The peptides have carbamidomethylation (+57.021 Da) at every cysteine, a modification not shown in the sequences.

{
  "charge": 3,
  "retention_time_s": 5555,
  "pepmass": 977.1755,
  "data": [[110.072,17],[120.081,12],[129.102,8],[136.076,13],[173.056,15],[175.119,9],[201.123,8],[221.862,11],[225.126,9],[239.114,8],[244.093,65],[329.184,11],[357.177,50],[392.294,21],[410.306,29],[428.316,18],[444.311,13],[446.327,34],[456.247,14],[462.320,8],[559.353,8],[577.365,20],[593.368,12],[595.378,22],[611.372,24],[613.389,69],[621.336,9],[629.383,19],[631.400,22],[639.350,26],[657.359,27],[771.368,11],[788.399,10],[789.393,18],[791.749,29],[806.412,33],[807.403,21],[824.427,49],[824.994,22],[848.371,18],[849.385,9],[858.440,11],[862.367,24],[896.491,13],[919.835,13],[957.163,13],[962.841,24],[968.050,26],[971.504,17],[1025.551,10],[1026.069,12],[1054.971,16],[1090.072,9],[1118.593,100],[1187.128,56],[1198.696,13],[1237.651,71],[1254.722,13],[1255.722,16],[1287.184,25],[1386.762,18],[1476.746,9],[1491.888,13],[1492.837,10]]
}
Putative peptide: (carb)-EALVTHGEDTADRPPVPITQILGFGPR (0.99)
Modifications: carbamylation on the N-terminus
Chemical formula: C129H205N37O41
Monoisotopic mass: 2928.5094 Da
Share of listed intensity explained: 39%
Organism: Homo sapiens
Residues the ladder does not order: T10-R13, P14-V16, P17-I18, T19-P26
Fragment matches:
* 1118.593 = y21++
* 1237.651 = y23++
* 244.093 = b2
* 1187.128 = y22++
* 357.177 = b3
* 968.050 = y18++
* 1287.184 = y24++
* 971.504 = b18++
* 110.072 = Imm-H
* 173.056 = b1
* 456.247 = b4
* 919.835 = y26+++
* 1491.888 = y14
* 1198.696 = y11
* 120.081 = Imm-F
* 329.184 = a3
* 1025.551 = y19++
* 175.119 = y1
* 1090.072 = y20++

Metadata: Organism of origin: Homo sapiens. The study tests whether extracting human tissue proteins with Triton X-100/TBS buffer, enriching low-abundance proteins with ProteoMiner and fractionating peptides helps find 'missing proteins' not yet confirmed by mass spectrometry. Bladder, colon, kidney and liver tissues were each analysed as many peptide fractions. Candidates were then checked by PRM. Conditions of this sample: material: liver tissue; method: LC-MS/MS, Q Exactive HF. Digestion protease: trypsin. Fragment ions were generated by HCD.